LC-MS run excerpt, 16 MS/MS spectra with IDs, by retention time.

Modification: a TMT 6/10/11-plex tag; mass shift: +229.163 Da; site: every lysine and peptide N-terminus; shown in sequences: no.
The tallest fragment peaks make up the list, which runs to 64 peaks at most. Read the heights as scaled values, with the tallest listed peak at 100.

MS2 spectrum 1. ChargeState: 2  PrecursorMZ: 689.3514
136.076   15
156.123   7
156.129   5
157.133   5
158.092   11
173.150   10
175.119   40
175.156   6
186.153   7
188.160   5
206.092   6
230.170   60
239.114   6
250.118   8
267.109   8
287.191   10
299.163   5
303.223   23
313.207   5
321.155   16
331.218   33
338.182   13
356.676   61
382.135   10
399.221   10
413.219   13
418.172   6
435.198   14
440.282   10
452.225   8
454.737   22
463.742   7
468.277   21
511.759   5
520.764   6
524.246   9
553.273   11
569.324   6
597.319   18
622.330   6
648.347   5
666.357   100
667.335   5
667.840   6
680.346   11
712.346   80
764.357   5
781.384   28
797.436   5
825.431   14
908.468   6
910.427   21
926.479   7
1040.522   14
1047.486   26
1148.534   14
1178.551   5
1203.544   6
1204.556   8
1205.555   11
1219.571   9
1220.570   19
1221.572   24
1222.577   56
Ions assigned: imm Y = 136.076; y1-NH3 = 158.092; y1 = 175.119; whole tag = 230.170; int(HE-CO) = 239.114; int(HE) = 267.109; a1 = 303.223; y2-NH3 = 321.155; b1 = 331.218; y2 = 338.182; b4^2 = 356.676; int(HED) = 382.135; b5^2 = 413.219; y3-NH3 = 435.198; a2 = 440.282; y3 = 452.225; b6-H2O^2 = 454.737; b6^2 = 463.742; b2 = 468.277; b7-H2O^2 = 511.759; b7^2 = 520.764; y8^2 = 524.246; y4 = 553.273; a3 = 569.324; b3 = 597.319; y5-H2O = 648.347; y5 = 666.357; precursor-H2O^2 = 680.346; b4 = 712.346; y6-NH3 = 764.357; y6 = 781.384; a5 = 797.436; b5 = 825.431; b6-H2O = 908.468; y7 = 910.427; b6 = 926.479; b7 = 1040.522; y8 = 1047.486
Peptide call: THEDLTNYR
ID confidence: confident
Mass error: -0.4 ppm | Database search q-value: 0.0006 | Neutral mass: 1376.688 Da | Residues whose order the peaks leave open: none

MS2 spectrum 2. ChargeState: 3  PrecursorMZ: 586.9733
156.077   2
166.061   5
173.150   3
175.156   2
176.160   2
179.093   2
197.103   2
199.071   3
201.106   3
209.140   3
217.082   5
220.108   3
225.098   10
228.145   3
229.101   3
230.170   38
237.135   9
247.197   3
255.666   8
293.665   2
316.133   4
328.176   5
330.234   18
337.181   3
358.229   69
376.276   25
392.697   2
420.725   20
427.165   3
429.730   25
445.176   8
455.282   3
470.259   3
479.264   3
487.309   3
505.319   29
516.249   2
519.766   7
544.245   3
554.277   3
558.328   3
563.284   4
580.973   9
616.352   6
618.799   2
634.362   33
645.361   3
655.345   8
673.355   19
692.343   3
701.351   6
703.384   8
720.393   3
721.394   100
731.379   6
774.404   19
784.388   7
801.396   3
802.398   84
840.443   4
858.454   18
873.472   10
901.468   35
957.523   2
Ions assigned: int(HS-CO) = 197.103; int(SE-H2O) = 199.071; int(PM-CO) = 201.106; int(VH-CO) = 209.140; int(SE) = 217.082; int(HS) = 225.098; int(PM) = 229.101; whole tag = 230.170; int(VH) = 237.135; int(PMS) = 316.133; a1 = 330.234; b1 = 358.229; y1 = 376.276; y5-H2O^2 = 420.725; y5^2 = 429.730; int(PMSE) = 445.176; b2 = 455.282; y6-H2O^2 = 470.259; y6^2 = 479.264; y2-H2O = 487.309; y2 = 505.319; b7^2 = 519.766; int(PMSEV) = 544.245; b8-H2O^2 = 554.277; a3 = 558.328; b8^2 = 563.284; precursor-H2O^3 = 580.973; y3-H2O = 616.352; b9-H2O^2 = 618.799; y3 = 634.362; a4 = 645.361; b4-H2O = 655.345; b4 = 673.355; y10-H2O^2 = 692.343; y10^2 = 701.351; y4-H2O = 703.384; y4 = 721.394; a5 = 774.404; b5-H2O = 784.388; b5 = 802.398; y5-H2O = 840.443; y5 = 858.454; a6 = 873.472; b6 = 901.468; y6 = 957.523
Peptide call: QPMSEVHSEEK
ID confidence: confident
Mass error: -2.4 ppm | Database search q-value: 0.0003 | Neutral mass: 1757.898 Da | Residues whose order the peaks leave open: M3-S4

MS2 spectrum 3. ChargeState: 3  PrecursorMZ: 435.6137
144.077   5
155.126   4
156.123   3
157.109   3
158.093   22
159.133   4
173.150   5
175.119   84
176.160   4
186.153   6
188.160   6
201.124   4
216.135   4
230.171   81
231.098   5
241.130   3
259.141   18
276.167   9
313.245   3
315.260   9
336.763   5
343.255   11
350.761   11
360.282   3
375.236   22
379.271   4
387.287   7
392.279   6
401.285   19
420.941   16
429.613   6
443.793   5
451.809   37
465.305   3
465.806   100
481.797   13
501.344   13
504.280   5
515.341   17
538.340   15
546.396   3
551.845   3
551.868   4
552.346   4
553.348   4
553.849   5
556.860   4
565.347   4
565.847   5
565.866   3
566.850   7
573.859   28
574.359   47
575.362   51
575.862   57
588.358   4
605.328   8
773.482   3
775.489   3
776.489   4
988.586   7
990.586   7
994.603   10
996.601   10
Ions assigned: y1-H2O = 157.109; y1-NH3 = 158.093; y1 = 175.119; int(VT) = 201.124; whole tag = 230.171; int(TE) = 231.098; y2-NH3 = 259.141; y2 = 276.167; a1 = 315.260; b1 = 343.255; b2^2 = 350.761; y3 = 375.236; b3-H2O^2 = 392.279; b3^2 = 401.285; precursor-H2O^3 = 429.613; b4^2 = 465.806; y6^2 = 481.797; y4 = 504.280; b5^2 = 515.341; b6-H2O^2 = 556.860; b6^2 = 565.866; int(KTE) = 588.358; y5 = 605.328
Peptide call: LKTEVTR
ID confidence: confident
Mass error: -2.8 ppm | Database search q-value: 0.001 | Neutral mass: 1303.819 Da | Residues whose order the peaks leave open: none

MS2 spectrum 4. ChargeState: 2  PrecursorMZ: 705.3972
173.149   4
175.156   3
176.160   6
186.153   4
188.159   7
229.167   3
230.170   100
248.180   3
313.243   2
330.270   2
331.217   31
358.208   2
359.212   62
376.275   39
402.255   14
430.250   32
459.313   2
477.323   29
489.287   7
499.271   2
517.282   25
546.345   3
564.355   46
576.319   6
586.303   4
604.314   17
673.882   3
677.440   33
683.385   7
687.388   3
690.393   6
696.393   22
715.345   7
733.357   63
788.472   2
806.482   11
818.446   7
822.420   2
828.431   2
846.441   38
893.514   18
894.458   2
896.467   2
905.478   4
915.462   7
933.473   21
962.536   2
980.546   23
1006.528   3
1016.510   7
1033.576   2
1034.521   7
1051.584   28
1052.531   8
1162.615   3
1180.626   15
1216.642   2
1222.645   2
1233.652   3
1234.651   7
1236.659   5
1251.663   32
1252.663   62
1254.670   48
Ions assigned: whole tag = 230.170; a1 = 331.217; b1 = 359.212; y1 = 376.275; a2 = 402.255; b2 = 430.250; y2-H2O = 459.313; y2 = 477.323; a3 = 489.287; b3-H2O = 499.271; b3 = 517.282; y3-H2O = 546.345; y3 = 564.355; a4 = 576.319; b4-H2O = 586.303; b4 = 604.314; y4 = 677.440; precursor-H2O^2 = 696.393; b5-H2O = 715.345; b5 = 733.357; y5-H2O = 788.472; y5 = 806.482; a6 = 818.446; b6-H2O = 828.431; b6 = 846.441; y6 = 893.514; a7 = 905.478; b7-H2O = 915.462; b7 = 933.473; y7-H2O = 962.536; y7 = 980.546; a8 = 1006.528; b8-H2O = 1016.510; y8-H2O = 1033.576; b8 = 1034.521; y8 = 1051.584
Peptide call: EASSELSTK
ID confidence: confident
Mass error: -1.2 ppm | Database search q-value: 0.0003 | Neutral mass: 1408.780 Da | Residues whose order the peaks leave open: none

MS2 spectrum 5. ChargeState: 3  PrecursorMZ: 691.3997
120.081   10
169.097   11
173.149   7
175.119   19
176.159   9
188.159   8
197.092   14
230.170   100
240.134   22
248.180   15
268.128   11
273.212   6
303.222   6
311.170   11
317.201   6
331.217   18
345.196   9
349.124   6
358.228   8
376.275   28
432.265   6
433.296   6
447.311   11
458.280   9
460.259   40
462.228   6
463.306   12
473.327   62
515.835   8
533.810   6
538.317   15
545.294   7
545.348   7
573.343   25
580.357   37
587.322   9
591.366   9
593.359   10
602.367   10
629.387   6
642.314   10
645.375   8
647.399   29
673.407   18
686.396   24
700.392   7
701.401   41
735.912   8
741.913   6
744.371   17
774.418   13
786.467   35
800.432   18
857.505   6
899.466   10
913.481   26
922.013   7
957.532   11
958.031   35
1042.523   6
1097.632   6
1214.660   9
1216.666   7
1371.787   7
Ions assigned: whole tag = 230.170; a1 = 303.222; b1 = 331.217; y1 = 376.275; a2 = 432.265; b2 = 460.259; y2 = 473.327; y5^2 = 515.835; y10^3 = 538.317; a3 = 545.348; b3 = 573.343; y6^2 = 580.357; y3 = 602.367; y4 = 673.407; y8^2 = 686.396; b8^2 = 700.392; b4 = 701.401; b9^2 = 735.912; y9-NH3^2 = 741.913; b10^2 = 800.432; int(PDEKAE) = 899.466; b6 = 913.481; b7 = 1042.523; y8 = 1371.787
Peptide call: TEIQPDEKAEPK
ID confidence: confident
Mass error: +0.1 ppm | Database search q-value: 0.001 | Neutral mass: 2071.177 Da | Residues whose order the peaks leave open: P5-D6

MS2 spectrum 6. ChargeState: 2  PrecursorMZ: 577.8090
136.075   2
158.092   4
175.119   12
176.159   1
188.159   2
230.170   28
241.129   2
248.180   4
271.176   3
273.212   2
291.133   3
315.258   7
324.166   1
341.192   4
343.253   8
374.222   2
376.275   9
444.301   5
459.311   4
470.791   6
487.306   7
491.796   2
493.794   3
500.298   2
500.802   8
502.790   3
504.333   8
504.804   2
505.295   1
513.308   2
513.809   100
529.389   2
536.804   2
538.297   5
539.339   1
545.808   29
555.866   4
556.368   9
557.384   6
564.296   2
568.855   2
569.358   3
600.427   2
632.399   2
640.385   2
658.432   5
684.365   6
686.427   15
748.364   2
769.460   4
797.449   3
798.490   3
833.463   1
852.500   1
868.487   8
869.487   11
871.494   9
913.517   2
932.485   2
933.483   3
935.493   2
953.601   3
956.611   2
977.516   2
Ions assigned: y1-NH3 = 158.092; y1 = 175.119; whole tag = 230.170; a1 = 315.258; b1 = 343.253; b2 = 444.301; a3 = 529.389; precursor-CH4SO^2 = 545.808; b3 = 557.384; a4 = 658.432; b4 = 686.427; y6-CH4SO = 748.364; b5-CH4SO = 769.460; b5 = 833.463
Peptide call: ITLEM[Oxidation]M[Oxidation]R
ID confidence: fairly confident
Mass error: -0.3 ppm | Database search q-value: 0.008 | Neutral mass: 1153.603 Da | Residues whose order the peaks leave open: none

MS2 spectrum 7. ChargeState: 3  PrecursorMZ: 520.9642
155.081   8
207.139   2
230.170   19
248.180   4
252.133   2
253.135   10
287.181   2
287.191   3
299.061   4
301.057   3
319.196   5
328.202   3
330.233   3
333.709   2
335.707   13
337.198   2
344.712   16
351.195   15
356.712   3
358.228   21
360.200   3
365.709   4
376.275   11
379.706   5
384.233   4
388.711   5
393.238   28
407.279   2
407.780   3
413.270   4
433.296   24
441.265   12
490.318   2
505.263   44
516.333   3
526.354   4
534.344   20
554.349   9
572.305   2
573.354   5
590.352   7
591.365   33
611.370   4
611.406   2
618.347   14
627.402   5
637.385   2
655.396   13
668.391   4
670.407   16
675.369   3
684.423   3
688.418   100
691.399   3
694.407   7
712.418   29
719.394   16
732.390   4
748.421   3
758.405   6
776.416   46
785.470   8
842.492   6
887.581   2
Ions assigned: int(GP) = 155.081; whole tag = 230.170; int(GPP) = 252.133; y4-H2O^2 = 287.181; b1 = 287.191; a2 = 330.233; y5-H2O^2 = 335.707; y5^2 = 344.712; b2 = 358.228; y1 = 376.275; y6-H2O^2 = 384.233; y6^2 = 393.238; y2 = 433.296; b3-CH4SO = 441.265; b3 = 505.263; y3-H2O = 516.333; y3 = 534.344; b4-CH4SO = 554.349; y4-H2O = 573.354; a4 = 590.352; y4 = 591.365; b4 = 618.347; b5-CH4SO = 655.396; y5-H2O = 670.407; y5 = 688.418; a5 = 691.399; b6-CH4SO = 712.418; b5 = 719.394; a6 = 748.421; b6-H2O = 758.405; b6 = 776.416; y6 = 785.470; y7 = 842.492
Peptide call: GAM[Oxidation]LTGPPGTGK
ID confidence: confident
Mass error: -2.5 ppm | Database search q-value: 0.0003 | Neutral mass: 1559.871 Da | Residues whose order the peaks leave open: none

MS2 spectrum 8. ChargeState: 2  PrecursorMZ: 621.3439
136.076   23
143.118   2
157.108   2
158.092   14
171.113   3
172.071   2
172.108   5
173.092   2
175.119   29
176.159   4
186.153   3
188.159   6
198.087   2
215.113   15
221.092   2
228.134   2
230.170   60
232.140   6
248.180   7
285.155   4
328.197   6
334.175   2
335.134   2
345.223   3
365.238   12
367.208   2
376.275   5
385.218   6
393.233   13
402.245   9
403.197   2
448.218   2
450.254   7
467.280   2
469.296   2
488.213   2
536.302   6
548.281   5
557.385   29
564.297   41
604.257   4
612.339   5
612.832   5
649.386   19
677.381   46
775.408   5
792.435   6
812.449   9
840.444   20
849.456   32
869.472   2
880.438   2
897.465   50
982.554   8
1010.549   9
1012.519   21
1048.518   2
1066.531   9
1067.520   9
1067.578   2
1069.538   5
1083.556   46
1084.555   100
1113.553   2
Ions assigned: imm Y = 136.076; int(GL-CO) = 143.118; y1-H2O = 157.108; y1-NH3 = 158.092; int(GL) = 171.113; int(GN) = 172.071; y1 = 175.119; y2-NH3 = 215.113; int(YG) = 221.092; int(NL) = 228.134; whole tag = 230.170; y2 = 232.140; int(GNL) = 285.155; y3-NH3 = 328.197; int(LYG) = 334.175; y3 = 345.223; a1 = 365.238; y4-NH3 = 385.218; b1 = 393.233; y4 = 402.245; int(GNLY) = 448.218; b2 = 450.254; a3 = 536.302; y5-NH3 = 548.281; b3 = 564.297; precursor-H2O^2 = 612.339; precursor-NH3^2 = 612.832; a4 = 649.386; b4 = 677.381; y7-NH3 = 775.408; y7 = 792.435; a5 = 812.449; b5 = 840.444; y8 = 849.456; a6 = 869.472; b6-NH3 = 880.438; b6 = 897.465; a7 = 982.554; b7 = 1010.549; b8 = 1067.578
Peptide call: YGNLYGLGR
ID confidence: confident
Mass error: -2.8 ppm | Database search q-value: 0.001 | Neutral mass: 1240.673 Da | Residues whose order the peaks leave open: none

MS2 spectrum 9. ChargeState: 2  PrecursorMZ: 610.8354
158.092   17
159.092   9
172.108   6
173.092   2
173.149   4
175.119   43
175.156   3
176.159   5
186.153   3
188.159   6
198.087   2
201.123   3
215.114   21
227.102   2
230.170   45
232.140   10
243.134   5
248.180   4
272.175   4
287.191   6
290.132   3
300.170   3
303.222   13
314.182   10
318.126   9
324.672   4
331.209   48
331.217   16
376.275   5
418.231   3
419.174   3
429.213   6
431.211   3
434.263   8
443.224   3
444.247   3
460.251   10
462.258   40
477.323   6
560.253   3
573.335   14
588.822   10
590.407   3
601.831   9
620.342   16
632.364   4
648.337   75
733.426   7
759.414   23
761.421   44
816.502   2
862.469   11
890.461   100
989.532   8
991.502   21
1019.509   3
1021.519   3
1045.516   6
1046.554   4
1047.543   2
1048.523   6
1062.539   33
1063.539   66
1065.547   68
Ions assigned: y1-NH3 = 158.092; imm W = 159.092; y1 = 175.119; y2-NH3 = 215.114; whole tag = 230.170; y2 = 232.140; int(IE) = 243.134; int(WI-CO) = 272.175; int(MW-CO) = 290.132; int(WI) = 300.170; a1 = 303.222; y3-NH3 = 314.182; int(MW) = 318.126; y3 = 331.209; b1 = 331.217; int(WIE) = 429.213; int(MWI) = 431.211; a2 = 434.263; y4-NH3 = 443.224; b2-H2O = 444.247; y4 = 460.251; b2 = 462.258; int(MWIE) = 560.253; y5 = 573.335; precursor-H2O^2 = 601.831; a3 = 620.342; b3 = 648.337; a4 = 733.426; y6 = 759.414; b4 = 761.421; a5 = 862.469; b5 = 890.461; b6 = 989.532; b7 = 1046.554
Peptide call: TMWIEVGR
ID confidence: confident
Mass error: -1.9 ppm | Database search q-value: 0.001 | Neutral mass: 1219.656 Da | Residues whose order the peaks leave open: none

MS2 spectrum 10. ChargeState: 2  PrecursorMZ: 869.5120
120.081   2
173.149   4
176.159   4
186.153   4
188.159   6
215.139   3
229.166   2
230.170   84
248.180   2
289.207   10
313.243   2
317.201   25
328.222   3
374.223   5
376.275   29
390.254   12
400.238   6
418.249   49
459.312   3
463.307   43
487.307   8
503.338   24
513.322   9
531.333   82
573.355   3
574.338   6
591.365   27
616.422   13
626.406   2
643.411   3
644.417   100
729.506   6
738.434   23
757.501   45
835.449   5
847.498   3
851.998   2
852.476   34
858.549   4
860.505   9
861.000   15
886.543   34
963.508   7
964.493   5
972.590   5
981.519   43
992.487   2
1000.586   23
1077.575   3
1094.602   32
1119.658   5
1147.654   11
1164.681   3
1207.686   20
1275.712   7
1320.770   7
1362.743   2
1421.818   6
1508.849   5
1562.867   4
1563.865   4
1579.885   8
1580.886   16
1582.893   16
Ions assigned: imm F = 120.081; int(TL) = 215.139; whole tag = 230.170; a1 = 289.207; b1 = 317.201; int(TLL) = 328.222; y1 = 376.275; a2 = 390.254; b2-H2O = 400.238; b2 = 418.249; y2 = 463.307; a3 = 503.338; b3-H2O = 513.322; b3 = 531.333; y3-H2O = 573.355; y3-NH3 = 574.338; y3 = 591.365; a4 = 616.422; b4-H2O = 626.406; b4 = 644.417; a5 = 729.506; y4 = 738.434; b5 = 757.501; y5-NH3 = 835.449; y5 = 852.476; a6 = 858.549; precursor-H2O^2 = 860.505; precursor-NH3^2 = 861.000; b6 = 886.543; y6-H2O = 963.508; y6-NH3 = 964.493; a7 = 972.590; y6 = 981.519; b7 = 1000.586; y7-NH3 = 1077.575; y7 = 1094.602; a8 = 1119.658; b8 = 1147.654; y8 = 1207.686; b9 = 1275.712; y9 = 1320.770; b10 = 1362.743; y10 = 1421.818
Peptide call: STLLIENFQSK
ID confidence: confident
Mass error: +0.9 ppm | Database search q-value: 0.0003 | Neutral mass: 1737.009 Da | Residues whose order the peaks leave open: none

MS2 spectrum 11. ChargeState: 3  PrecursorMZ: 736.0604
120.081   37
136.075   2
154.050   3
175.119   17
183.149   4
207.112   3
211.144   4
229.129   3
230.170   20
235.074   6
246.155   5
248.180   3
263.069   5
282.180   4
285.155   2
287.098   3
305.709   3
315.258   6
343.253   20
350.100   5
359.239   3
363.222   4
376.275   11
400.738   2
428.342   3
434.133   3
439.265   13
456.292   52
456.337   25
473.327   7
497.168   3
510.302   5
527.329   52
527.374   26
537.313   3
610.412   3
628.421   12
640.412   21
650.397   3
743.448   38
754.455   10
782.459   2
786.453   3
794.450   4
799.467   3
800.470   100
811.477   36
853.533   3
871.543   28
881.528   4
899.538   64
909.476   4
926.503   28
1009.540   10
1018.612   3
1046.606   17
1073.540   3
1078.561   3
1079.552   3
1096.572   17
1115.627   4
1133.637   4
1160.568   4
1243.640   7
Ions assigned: imm F = 120.081; y1 = 175.119; int(PL-CO) = 183.149; int(PL) = 211.144; y2-NH3 = 229.129; whole tag = 230.170; int(SM[Oxidation]) = 235.074; y2 = 246.155; int(M[Oxidation]D) = 263.069; int(IAP) = 282.180; int(GNI) = 285.155; int(DGN) = 287.098; a1 = 315.258; b1 = 343.253; int(SM[Oxidation]D) = 350.100; y3 = 359.239; a2 = 428.342; int(M[Oxidation]DGN) = 434.133; y4-NH3 = 439.265; y4 = 456.292; b2 = 456.337; int(FSM[Oxidation]D) = 497.168; y5-NH3 = 510.302; y5 = 527.329; b3 = 527.374; b4-H2O = 610.412; b4 = 628.421; y6 = 640.412; b5 = 743.448; y7 = 754.455; b6-H2O = 782.459; y8-NH3 = 794.450; b6 = 800.470; y8 = 811.477; a7 = 871.543; b7-H2O = 881.528; b7 = 899.538; y9-NH3 = 909.476; y9 = 926.503; y10-CH4SO = 1009.540; a8 = 1018.612; b8 = 1046.606; y10 = 1073.540; y11-CH4SO = 1096.572; b9-H2O = 1115.627; b9 = 1133.637; y11 = 1160.568; y12-CH4SO = 1243.640
Peptide call: LIATDGVFSM[Oxidation]DGNIAPLAR
ID confidence: confident
Mass error: -3.3 ppm | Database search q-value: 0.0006 | Neutral mass: 2205.159 Da | Residues whose order the peaks leave open: none

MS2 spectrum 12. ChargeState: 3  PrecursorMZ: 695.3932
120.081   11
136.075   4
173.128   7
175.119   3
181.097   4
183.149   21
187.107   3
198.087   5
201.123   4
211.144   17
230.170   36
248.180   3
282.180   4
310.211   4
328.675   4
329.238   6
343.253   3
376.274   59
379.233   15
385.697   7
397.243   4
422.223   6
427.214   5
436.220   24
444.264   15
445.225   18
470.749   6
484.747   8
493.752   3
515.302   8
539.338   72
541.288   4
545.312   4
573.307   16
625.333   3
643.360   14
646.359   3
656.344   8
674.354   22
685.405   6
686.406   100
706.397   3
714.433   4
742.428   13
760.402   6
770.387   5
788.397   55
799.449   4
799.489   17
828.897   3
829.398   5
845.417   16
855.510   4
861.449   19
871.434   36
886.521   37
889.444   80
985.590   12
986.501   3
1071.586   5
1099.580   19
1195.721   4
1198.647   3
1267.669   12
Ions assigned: imm F = 120.081; imm Y = 136.075; int(SI-CO) = 173.128; int(PL-CO) = 183.149; int(VS) = 187.107; int(SI) = 201.123; int(PL) = 211.144; whole tag = 230.170; int(PLV) = 310.211; b1 = 329.238; y1 = 376.274; int(PLVS) = 397.243; b2 = 444.264; y2 = 539.338; a3 = 545.312; b3 = 573.307; a4 = 646.359; b4-H2O = 656.344; b4 = 674.354; y3 = 686.406; a5 = 760.402; b5-H2O = 770.387; b5 = 788.397; y4 = 799.489; a6 = 861.449; b6-H2O = 871.434; y5 = 886.521; b6 = 889.444; y6 = 985.590; b7 = 986.501; a8 = 1071.586; b8 = 1099.580; y8 = 1195.721; b9 = 1198.647; b10-H2O = 1267.669
Peptide call: VDETNTPLVSIFYK
ID confidence: confident
Mass error: -1.4 ppm | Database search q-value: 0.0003 | Neutral mass: 2083.158 Da | Residues whose order the peaks leave open: none

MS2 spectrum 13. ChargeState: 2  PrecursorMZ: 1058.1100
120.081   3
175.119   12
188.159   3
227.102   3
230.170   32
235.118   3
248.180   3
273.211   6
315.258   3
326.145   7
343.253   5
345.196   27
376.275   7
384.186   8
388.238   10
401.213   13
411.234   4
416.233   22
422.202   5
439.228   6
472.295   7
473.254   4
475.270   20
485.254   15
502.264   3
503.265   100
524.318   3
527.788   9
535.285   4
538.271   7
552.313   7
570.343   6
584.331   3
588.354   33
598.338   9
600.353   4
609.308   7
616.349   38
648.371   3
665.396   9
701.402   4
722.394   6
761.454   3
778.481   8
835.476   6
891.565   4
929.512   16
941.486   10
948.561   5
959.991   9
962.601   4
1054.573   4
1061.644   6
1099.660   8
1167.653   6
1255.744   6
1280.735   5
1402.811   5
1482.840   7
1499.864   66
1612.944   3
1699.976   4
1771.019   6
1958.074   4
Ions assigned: y1 = 175.119; int(PE) = 227.102; whole tag = 230.170; int(HP) = 235.118; int(PGGN) = 326.145; b1 = 345.196; y3-NH3 = 384.186; a2 = 388.238; y3 = 401.213; b2 = 416.233; int(PGGNI) = 439.228; a3 = 475.270; b3-H2O = 485.254; b3 = 503.265; y4 = 538.271; int(PGGNIL) = 552.313; a4 = 588.354; b4-H2O = 598.338; y5 = 609.308; b4 = 616.349; y6 = 722.394; y7 = 835.476; b8 = 941.486; y8 = 948.561; b9 = 1054.573; y9 = 1061.644; b10 = 1167.653; b11 = 1280.735; y13 = 1402.811; y14-NH3 = 1482.840; y14 = 1499.864; y15 = 1612.944; y16 = 1699.976; y17 = 1771.019
Peptide call: DASIPGGNILLLIAHPER
ID confidence: confident
Mass error: +0.2 ppm | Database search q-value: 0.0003 | Neutral mass: 2114.205 Da | Residues whose order the peaks leave open: G6-N8, P16-E17

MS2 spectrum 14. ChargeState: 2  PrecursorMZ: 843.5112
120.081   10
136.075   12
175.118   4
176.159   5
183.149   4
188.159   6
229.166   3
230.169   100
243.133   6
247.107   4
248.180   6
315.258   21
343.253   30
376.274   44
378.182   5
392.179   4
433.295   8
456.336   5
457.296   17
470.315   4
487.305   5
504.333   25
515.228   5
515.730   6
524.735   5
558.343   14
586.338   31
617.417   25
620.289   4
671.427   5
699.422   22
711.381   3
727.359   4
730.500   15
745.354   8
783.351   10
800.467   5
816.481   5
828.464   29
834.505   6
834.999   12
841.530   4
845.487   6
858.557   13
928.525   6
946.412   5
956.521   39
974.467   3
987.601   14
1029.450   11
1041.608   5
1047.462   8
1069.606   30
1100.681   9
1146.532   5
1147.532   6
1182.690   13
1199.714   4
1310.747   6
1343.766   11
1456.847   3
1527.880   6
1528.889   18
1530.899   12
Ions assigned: whole tag = 230.169; int(EL) = 243.133; a1 = 315.258; b1 = 343.253; y1 = 376.274; b2 = 457.296; y2-NH3 = 487.305; y2 = 504.333; a3 = 558.343; b3 = 586.338; y3 = 617.417; a4 = 671.427; b4 = 699.422; y4 = 730.500; a5 = 800.467; b5 = 828.464; precursor-H2O^2 = 834.505; precursor-NH3^2 = 834.999; y5-NH3 = 841.530; y5 = 858.557; a6 = 928.525; b6 = 956.521; y6 = 987.601; a7 = 1041.608; b7 = 1069.606; y7 = 1100.681; b8 = 1182.690; b9 = 1310.747; y9 = 1343.766
Peptide call: LNELEQLLQK
ID confidence: confident
Mass error: -3.0 ppm | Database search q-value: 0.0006 | Neutral mass: 1685.008 Da | Residues whose order the peaks leave open: none

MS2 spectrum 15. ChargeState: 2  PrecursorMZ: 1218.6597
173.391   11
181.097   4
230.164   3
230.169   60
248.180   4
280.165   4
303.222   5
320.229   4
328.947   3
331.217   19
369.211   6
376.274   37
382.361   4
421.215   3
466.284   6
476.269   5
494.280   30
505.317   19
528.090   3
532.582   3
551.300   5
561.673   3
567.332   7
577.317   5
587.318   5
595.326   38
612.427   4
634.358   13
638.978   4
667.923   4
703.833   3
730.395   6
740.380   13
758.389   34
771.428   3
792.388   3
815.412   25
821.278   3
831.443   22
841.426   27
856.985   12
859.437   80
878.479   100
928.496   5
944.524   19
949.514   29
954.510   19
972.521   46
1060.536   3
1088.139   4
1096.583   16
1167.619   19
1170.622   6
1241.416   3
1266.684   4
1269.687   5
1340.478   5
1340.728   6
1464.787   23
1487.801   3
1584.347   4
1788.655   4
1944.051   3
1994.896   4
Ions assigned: whole tag = 230.169; a1 = 303.222; b1 = 331.217; int(PTVA) = 369.211; y1 = 376.274; a2 = 466.284; b2-H2O = 476.269; b2 = 494.280; y2 = 505.317; a3 = 567.332; b3-H2O = 577.317; int(PTVAFA) = 587.318; b3 = 595.326; y3 = 634.358; a4 = 730.395; b4-H2O = 740.380; b4 = 758.389; y13-NH3^2 = 831.443; b5-H2O = 841.426; b5 = 859.437; y5 = 878.479; a6 = 944.524; y6 = 949.514; b6-H2O = 954.510; b6 = 972.521; y7 = 1096.583; y8 = 1167.619; b8 = 1170.622; y9 = 1266.684; b9 = 1269.687; b10 = 1340.728; y11 = 1464.787; b11 = 1487.801
Peptide call: TYTYTLPTVAFAPFEEK
ID confidence: confident
Mass error: +0.8 ppm | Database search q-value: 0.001 | Neutral mass: 2435.305 Da | Residues whose order the peaks leave open: P7-T8, P13-F14

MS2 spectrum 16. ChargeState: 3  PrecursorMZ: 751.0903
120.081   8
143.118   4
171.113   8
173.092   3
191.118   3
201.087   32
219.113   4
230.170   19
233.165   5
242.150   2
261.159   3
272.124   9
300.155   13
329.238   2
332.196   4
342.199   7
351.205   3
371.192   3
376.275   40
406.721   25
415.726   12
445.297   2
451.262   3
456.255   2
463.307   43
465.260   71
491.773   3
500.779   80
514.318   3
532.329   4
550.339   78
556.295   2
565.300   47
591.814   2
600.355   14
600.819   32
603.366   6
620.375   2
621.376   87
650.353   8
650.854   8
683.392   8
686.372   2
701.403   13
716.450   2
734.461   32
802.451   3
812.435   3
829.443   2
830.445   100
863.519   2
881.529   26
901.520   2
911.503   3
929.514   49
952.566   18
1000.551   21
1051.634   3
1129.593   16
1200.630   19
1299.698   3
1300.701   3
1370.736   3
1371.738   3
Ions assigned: imm F = 120.081; int(VA-CO) = 143.118; int(VA) = 171.113; int(AE-CO) = 173.092; int(AF-CO) = 191.118; int(AE) = 201.087; int(AF) = 219.113; whole tag = 230.170; int(FL-CO) = 233.165; int(AVA) = 242.150; int(FL) = 261.159; int(GDV) = 272.124; int(EVA) = 300.155; b1 = 329.238; int(AFL) = 332.196; int(VAEA) = 371.192; y1 = 376.275; y2-H2O = 445.297; y2 = 463.307; y3-H2O = 532.329; y3 = 550.339; b4 = 600.355; y4-H2O = 603.366; y4 = 621.376; b5-H2O = 683.392; b5 = 701.403; y5-H2O = 716.450; y5 = 734.461; a6 = 802.451; b6-H2O = 812.435; b6 = 830.445; y6-H2O = 863.519; y6 = 881.529; a7 = 901.520; b7-H2O = 911.503; b7 = 929.514; y7 = 952.566; b8 = 1000.551; y8 = 1051.634; b9 = 1129.593; b10 = 1200.630; b11 = 1299.698; b11 iso1 = 1300.701; b12 = 1370.736; b12 iso1 = 1371.738
Peptide call: VGDVTEVAEAVAFLASSK
ID confidence: confident
Mass error: -1.0 ppm | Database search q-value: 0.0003 | Neutral mass: 2250.249 Da | Residues whose order the peaks leave open: G2-V4

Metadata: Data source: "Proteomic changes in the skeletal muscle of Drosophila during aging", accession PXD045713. Organism: Drosophila melanogaster. Conditions of this sample: run type: fraction series; strain: w1118; material: thorax (skeletal muscle), male; mixed conditions: age 1 week and 8 weeks; fraction: 3. The peptides come from proteins digested with trypsin. The mass spectrometer used was Orbitrap Fusion, with HCD as the fragmentation method.